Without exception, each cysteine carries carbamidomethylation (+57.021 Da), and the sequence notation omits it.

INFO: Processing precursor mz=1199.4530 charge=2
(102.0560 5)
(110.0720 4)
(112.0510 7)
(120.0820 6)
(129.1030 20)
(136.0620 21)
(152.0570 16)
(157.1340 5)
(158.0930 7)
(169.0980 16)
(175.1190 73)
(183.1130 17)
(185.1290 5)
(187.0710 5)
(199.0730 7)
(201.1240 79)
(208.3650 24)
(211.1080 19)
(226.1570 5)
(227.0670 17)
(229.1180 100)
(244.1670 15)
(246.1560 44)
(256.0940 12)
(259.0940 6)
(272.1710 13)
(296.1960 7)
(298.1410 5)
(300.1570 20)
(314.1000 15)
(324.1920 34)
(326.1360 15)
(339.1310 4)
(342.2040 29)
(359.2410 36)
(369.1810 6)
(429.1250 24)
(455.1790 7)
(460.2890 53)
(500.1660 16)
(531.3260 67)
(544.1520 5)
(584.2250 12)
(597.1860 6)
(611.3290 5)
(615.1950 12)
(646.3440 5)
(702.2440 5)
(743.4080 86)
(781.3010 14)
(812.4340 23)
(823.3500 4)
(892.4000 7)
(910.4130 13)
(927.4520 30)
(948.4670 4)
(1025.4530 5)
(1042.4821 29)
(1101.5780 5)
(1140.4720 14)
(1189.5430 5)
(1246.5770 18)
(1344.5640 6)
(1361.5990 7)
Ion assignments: [(175.1190, "y1 +R"), (246.1560, "y2 +A"), (359.2410, "y3 +L"), (460.2890, "y4 +T"), (531.3260, "y5 +A"), (646.3440, "y6 +D"), (743.4080, "y7 +P"), (910.4130, "y8 +S[Phospho]"), (1140.4720, "y10 +DD"), (1344.5640, "y12 +GF"), (229.1180, "b2 +EV"), (342.2040, "b3 +I"), (158.0930, "y1-NH3"), (812.4340, "y8-H3PO4"), (892.4000, "y8-H2O"), (927.4520, "y9-H3PO4"), (1042.4821, "y10-H3PO4"), (1189.5430, "y11-H3PO4"), (1246.5770, "y12-H3PO4"), (1361.5990, "y13-H3PO4"), (211.1080, "b2-H2O"), (324.1920, "b3-H2O"), (102.0560, "a1"), (201.1240, "a2"), (157.1340, "internal IA-CO"), (185.1290, "internal IA"), (187.0710, "internal AD"), (300.1570, "internal IAD"), (120.0820, "F immonium")]
Candidate sequences:
1. EVIADS[Phospho]EDDGFDDS[Phospho]PDATLAR | 0.99
Elemental formula: C92H142N24O47P2; Mass error: -0.8 ppm; Matched intensity: 69%; Protein match: DNA repair protein RAD16 (rad16, Q1K7P1); Residues: 189-209; Neutral mass: 2396.891 Da

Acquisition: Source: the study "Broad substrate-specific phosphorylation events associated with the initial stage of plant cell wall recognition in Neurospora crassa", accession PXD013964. Taxon: Neurospora crassa. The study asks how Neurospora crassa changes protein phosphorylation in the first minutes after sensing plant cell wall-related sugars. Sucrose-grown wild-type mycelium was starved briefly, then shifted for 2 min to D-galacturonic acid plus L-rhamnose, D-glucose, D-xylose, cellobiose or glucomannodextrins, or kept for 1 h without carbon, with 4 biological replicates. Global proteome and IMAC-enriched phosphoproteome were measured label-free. Sample details: strain: FGSC 2489; genotype: wild type; medium: Vogel's salts, pre-grown on 2% sucrose; treatment: cellobiose; dose: 0.5%; time: 2 minute; extract: IMAC phosphopeptide enrichment. enzyme=trypsin. The measurements were made on Q Exactive.